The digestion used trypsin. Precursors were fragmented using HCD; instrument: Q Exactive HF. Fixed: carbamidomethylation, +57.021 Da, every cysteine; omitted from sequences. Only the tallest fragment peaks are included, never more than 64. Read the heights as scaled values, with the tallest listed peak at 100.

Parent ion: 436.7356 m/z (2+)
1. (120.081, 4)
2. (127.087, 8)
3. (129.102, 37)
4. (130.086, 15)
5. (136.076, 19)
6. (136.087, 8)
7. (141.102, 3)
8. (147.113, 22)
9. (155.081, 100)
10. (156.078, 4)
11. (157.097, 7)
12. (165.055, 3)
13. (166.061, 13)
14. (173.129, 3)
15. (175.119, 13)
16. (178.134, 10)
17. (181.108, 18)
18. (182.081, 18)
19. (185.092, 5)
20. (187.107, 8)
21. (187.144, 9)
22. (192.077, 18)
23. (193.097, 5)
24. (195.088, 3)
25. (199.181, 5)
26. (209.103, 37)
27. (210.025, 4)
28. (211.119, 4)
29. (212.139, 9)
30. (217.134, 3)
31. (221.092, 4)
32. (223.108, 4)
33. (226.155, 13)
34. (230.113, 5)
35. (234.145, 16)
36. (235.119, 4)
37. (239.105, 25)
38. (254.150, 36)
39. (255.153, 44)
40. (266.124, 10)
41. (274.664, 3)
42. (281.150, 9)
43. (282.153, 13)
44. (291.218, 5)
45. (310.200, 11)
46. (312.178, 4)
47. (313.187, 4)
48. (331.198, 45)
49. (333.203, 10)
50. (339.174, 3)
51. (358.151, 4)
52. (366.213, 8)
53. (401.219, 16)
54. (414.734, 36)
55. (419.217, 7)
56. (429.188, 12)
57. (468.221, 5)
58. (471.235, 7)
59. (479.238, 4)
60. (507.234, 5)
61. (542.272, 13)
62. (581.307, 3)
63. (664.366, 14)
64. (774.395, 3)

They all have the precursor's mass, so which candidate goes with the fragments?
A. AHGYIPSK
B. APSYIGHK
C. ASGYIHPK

The answer is AHGYIPSK, option A.

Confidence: 0.99
Fragment assignments: 331.198 is y3, 209.103 is b2, 129.102 is y1-H2O, 147.113 is y1, 136.076 is imm Y, 181.108 is a2, 401.219 is y7++, 234.145 is y2, 130.086 is y1-NH3, 664.366 is y6, 542.272 is b5, 429.188 is b4, 266.124 is b3, 471.235 is int. HGYI, 358.151 is int. HGY, 313.187 is y3-H2O